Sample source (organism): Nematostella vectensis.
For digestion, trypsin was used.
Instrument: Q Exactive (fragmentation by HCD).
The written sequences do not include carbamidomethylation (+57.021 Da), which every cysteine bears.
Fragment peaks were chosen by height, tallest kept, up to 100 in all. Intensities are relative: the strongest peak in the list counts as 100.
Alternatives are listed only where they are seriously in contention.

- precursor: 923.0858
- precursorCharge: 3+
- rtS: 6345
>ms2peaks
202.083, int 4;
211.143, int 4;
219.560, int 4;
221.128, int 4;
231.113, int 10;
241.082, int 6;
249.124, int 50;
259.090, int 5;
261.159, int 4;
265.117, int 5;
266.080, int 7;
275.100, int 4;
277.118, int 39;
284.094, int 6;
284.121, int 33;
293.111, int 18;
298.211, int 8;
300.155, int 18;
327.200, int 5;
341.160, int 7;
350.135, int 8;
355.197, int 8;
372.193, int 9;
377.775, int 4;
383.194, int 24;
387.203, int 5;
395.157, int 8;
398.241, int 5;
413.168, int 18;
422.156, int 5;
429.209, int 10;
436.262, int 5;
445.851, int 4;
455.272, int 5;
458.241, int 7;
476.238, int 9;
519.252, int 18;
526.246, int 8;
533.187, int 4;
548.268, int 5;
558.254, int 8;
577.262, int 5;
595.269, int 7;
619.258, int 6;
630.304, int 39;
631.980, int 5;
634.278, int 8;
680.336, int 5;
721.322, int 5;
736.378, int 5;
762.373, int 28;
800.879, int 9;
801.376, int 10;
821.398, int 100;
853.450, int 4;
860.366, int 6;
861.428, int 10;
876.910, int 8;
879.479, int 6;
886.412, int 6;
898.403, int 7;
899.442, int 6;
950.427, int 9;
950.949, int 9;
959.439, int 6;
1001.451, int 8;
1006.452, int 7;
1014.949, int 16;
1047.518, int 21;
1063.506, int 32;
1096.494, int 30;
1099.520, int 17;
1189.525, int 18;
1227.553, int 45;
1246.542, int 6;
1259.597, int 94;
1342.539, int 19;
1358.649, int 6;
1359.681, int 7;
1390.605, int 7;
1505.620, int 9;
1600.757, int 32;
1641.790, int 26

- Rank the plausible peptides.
  #1 EFLGEYEEEPGEVPDWVKDETNR, confident, 99%

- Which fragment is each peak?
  {"EE-18 internal": 241.082, "a(2)": 249.124, "EE internal": 259.090, "FL internal": 261.159, "EY-28 internal": 265.117, "EY-18 internal": 275.100, "b(2)": 277.118, "EPG internal": 284.121, "EY internal": 293.111, "LGE internal": 300.155, "GEY internal": 350.135, "b(3)-18": 372.193, "PGEV internal": 383.194, "EEPG internal": 413.168, "EYE internal": 422.156, "b(4)-18": 429.209, "y(4)": 519.252, "b(5)-18": 558.254, "PGEVPD internal": 595.269, "y(10)^2": 630.304, "y(5)": 634.278, "b(6)-18": 721.322, "y(6)": 762.373, "y(14)^2": 821.398, "y(7)": 861.428, "y(15)-18^2": 876.910, "y(16)^2": 950.427, "y(17)-17^2": 1006.452, "y(17)^2": 1014.949, "y(8)": 1047.518, "y(18)^2": 1096.494, "b(20)^2": 1189.525, "y(10)": 1259.597, "y(11)": 1358.649, "y(14)": 1641.790}